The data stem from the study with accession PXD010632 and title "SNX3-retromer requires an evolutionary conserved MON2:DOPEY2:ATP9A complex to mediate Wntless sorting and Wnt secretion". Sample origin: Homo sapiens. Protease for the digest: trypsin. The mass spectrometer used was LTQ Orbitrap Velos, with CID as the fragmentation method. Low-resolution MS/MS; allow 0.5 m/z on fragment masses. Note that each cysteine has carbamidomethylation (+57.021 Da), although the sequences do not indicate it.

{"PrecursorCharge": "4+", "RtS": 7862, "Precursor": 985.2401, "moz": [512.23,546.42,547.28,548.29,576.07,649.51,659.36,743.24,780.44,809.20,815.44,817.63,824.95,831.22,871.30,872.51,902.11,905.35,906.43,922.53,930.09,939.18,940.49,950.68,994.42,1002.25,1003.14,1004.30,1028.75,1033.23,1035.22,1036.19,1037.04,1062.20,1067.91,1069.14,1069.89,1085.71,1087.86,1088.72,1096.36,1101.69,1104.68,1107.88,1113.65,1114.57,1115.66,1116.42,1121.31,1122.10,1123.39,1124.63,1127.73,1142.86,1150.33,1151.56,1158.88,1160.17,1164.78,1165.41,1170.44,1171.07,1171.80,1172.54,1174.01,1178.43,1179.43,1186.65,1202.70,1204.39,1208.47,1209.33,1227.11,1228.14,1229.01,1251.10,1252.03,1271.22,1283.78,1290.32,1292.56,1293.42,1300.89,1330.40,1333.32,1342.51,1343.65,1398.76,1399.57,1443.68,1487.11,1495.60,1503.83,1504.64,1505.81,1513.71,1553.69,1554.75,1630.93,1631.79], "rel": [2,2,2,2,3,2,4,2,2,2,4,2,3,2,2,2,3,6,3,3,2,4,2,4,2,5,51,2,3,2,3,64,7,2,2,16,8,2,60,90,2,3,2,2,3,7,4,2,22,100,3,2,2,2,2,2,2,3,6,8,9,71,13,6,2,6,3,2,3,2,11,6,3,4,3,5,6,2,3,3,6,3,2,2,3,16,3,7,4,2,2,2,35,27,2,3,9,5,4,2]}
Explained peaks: 547.28 [y5], 905.35 [y9], 1178.43 [y12 +SGE], 1171.80 [y23²⁺], 1228.14 [y24²⁺ +L], 1292.56 [y25²⁺ +E], 1342.51 [y26²⁺ +V], 1398.76 [y27²⁺ +L], 1503.83 [y29²⁺ +PI], 1003.14 [y29³⁺], 1553.69 [y30²⁺ +V], 1036.19 [y30³⁺], 1087.86 [y32³⁺ +GV], 1208.47 [y35³⁺ +LFT], 659.36 [b6-H2O], 906.43 [y9 M+1], 1179.43 [y12 M+1]
Hits:
  GEELFTGVVPILVELDGDVNGHK[Label:13C(6)15N(2)]FSVSGEGEGDATYGK[Label:13C(6)15N(2)], 98%
Modified residues: a heavy SILAC label on K23 and a heavy SILAC label on K38 | Chemical formula: C161[13C]12H265N39[15N]4O61 | Mass error: +1.8 ppm | Intensity explained: 35% | Backbone bonds with an ion: 12 of 37 | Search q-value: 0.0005 | Neutral mass: 3936.931 Da